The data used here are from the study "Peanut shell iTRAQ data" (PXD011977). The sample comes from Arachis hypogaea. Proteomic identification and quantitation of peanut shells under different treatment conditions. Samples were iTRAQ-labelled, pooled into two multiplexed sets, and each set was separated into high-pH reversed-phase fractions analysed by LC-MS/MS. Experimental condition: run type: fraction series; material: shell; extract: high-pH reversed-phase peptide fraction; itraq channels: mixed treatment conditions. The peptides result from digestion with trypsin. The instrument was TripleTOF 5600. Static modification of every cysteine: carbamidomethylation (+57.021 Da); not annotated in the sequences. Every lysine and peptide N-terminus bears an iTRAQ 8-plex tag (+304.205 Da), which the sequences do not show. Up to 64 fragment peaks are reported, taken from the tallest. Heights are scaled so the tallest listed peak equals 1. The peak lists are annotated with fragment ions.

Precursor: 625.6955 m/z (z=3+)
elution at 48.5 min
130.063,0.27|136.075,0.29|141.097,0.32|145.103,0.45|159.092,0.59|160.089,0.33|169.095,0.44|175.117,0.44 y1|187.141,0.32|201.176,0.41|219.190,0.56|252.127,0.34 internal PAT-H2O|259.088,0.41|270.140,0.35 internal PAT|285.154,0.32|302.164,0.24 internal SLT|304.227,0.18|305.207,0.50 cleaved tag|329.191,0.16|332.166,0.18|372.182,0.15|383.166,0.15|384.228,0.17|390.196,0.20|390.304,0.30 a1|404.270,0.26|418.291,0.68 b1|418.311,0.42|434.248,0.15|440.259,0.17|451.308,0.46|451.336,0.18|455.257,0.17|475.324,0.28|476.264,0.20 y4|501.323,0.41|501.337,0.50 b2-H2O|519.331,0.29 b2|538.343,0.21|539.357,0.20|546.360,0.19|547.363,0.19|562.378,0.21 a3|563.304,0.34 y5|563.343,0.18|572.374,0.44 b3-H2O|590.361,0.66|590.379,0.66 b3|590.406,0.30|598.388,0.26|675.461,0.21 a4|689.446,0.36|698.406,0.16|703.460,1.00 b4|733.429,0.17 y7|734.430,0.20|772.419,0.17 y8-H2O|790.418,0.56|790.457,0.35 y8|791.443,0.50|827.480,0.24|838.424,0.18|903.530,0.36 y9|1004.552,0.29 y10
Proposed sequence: ITALPATIGGLSSLTR
Confidence in the match: high
Not ruled out: none
Modified residues: only the fixed ones
Precursor error: -26.5 ppm
Intensity explained: 39%
Bonds covered: 11 of 15
Protein: Disease resistance R13L4/SHOC-2-like LRR domain-containing protein (Ahy_Scaffold1g107237, A0A444WV47)
Species: Arachis hypogaea
Order taken from the database: P5-A6, G10-L11, S13-T15